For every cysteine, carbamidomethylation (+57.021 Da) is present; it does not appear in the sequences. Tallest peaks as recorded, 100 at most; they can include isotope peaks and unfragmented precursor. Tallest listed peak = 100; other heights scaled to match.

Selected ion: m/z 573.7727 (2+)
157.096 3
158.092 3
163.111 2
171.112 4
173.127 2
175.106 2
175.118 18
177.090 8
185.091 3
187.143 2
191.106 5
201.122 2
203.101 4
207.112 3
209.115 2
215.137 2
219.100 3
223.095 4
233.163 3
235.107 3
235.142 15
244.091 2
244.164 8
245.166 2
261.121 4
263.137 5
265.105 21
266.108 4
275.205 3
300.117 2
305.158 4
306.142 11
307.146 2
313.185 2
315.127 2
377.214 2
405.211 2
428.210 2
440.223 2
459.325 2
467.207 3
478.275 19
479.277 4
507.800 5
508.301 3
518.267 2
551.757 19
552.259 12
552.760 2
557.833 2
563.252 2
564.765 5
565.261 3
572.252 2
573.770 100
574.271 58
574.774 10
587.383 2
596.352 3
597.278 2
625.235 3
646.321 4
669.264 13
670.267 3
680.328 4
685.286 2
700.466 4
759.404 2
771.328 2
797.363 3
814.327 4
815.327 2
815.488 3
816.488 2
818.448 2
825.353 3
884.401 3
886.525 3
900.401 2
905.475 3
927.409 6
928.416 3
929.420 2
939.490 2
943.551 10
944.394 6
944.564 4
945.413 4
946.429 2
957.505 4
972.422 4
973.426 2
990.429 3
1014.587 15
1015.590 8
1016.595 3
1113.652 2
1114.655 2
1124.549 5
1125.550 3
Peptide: TTLESDGVFR with a sodium ion in place of a proton (+21.982 Da); the site is not settled
Probability correct: 90%
Measured neutral mass: 1145.531 Da
Peak identities:
y1-NH3: 158.092
a2: 175.106
y1: 175.118
b2-H2O: 185.091
b2: 203.101
y2-NH3: 305.158
b4: 467.207
y4: 478.275
y4 iso1: 479.277
parent-H2O++: 564.765
parent-H2O++ iso1: 565.261
parent++: 573.770
parent++ iso1: 574.271
parent++ iso2: 574.774
b6: 669.264
b6 iso1: 670.267
y6: 680.328
a8: 797.363
y7-NH3: 814.327
y7-NH3 iso1: 815.327
b8: 825.353
y8-NH3: 927.409
y8-NH3 iso1: 928.416
y8-NH3 iso2: 929.420
b9: 972.422
b9 iso1: 973.426

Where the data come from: The peptides come from proteins digested with trypsin. Fragmentation was carried out by HCD, with Q Exactive as the instrument.